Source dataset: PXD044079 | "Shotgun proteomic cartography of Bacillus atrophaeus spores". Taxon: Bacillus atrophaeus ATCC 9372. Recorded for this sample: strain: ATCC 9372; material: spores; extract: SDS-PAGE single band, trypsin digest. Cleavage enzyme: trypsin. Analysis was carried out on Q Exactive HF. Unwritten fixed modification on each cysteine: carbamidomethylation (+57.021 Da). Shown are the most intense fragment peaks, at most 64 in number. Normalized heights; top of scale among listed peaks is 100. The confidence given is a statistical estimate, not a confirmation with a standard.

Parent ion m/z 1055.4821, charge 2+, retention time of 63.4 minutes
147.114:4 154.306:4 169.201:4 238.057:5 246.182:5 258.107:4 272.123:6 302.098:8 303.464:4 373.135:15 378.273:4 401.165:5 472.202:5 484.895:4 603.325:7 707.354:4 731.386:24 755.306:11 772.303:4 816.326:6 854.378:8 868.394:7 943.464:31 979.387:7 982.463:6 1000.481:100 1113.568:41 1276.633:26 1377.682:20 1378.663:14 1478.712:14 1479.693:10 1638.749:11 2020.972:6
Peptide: VDGEACTTYIGPDGAGHYVK
Match probability: 99%
Elemental formula: C91H136N24O32S
Mass error: +1.1 ppm
Intensity explained: 79%
Protein match: 6-phosphogluconate dehydrogenase, decarboxylating (BATR1942_10240, A0ABN3ZBJ5)
Observed mass: 2108.950 Da
Order taken from the database: V1-G3, P12-D13, G14-A15, G16-Y18
Annotation:
147.114 4 y1
154.306 4 n/a
169.201 4 n/a
238.057 5 n/a
246.182 5 y2
258.107 4 int. GEA
272.123 6 b3
302.098 8 int. DGE
303.464 4 n/a
373.135 15 int. DGEA
378.273 4 n/a
401.165 5 b4
472.202 5 b5
484.895 4 n/a
603.325 7 y5
707.354 4 n/a
731.386 24 y7
755.306 11 n/a
772.303 4 n/a
816.326 6 b8-H2O
854.378 8 n/a
868.394 7 n/a
943.464 31 y9
979.387 7 b9-H2O
982.463 6 y10-H2O
1000.481 100 y10
1113.568 41 y11
1276.633 26 y12
1377.682 20 y13
1378.663 14 n/a
1478.712 14 y14
1479.693 10 n/a
1638.749 11 y15
2020.972 6 n/a